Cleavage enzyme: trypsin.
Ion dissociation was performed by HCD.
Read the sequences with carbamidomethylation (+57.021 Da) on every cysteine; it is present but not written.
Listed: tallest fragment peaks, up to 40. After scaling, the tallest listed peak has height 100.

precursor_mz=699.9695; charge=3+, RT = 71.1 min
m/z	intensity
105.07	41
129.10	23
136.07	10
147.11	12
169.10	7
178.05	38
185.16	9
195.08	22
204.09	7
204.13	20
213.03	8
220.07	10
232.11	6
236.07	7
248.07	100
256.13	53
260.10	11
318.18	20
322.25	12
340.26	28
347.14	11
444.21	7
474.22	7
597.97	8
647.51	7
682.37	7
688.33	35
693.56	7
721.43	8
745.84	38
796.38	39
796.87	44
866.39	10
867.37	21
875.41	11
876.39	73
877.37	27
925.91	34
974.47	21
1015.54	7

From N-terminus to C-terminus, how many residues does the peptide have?
Residue count: 18.

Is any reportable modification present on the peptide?
Yes, report deamidation on N6.

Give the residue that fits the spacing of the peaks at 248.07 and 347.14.
Spacing 99.07 -> valine (V), residue mass 99.07.

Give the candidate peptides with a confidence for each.
SCVCTN[Deamidated]SSQVVCRPEEGK (prob. 0.95)

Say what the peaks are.
129.10 (y1-H2O), 147.11 (y1), 204.13 (y2), 220.07 (a2), 232.11 (int CV-CO), 248.07 (b2), 260.10 (int CV), 347.14 (b3), 444.21 (y4-H2O), 688.33 (y12(2+)), 745.84 (y13(2+)), 796.38 (y14(2+)), 867.37 (y15-H2O(2+)), 875.41 (y7), 876.39 (y15(2+)), 925.91 (y16(2+)), 974.47 (y8)